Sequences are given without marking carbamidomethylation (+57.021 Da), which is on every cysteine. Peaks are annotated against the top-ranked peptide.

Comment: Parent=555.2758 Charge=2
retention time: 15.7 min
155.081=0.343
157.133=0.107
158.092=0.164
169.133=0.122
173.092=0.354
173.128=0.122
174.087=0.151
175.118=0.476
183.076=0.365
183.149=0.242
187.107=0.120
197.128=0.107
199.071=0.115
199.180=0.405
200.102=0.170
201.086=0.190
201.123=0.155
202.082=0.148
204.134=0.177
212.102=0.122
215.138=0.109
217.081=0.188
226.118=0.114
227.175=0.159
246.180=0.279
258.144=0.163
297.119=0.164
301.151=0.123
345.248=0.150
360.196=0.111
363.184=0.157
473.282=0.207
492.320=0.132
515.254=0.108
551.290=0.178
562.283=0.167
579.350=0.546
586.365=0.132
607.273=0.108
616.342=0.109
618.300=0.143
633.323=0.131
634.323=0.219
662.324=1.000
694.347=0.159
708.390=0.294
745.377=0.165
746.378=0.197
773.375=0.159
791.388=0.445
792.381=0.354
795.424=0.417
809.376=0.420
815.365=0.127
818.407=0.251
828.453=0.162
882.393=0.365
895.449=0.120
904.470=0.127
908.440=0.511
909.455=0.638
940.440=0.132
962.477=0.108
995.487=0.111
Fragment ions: 173.092 (a2), 183.076 (b2-18), 201.086 (b2), 246.180 (y2), 297.119 (b3-18), 345.248 (y3), 492.320 (y4), 579.350 (y5), 708.390 (y6), 795.424 (y7), 909.455 (y8), 962.477 (y9-18)
Suggested sequence: EANSESFVVK
Probability: 0.99
Other contenders: -
Chemical formula: C48H76N12O18 | Calculated monoisotopic mass: 1108.5401 Da | Error: -2.7 ppm | Matched intensity: 25% | Bond coverage: 7 of 9 | Measured neutral mass: 1108.537 Da | Order not shown by the fragments: E1-A2, V9-K10

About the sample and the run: Taxon: Nicotiana benthamiana. The protease here was trypsin. How were the spectra acquired? On Q Exactive, using HCD.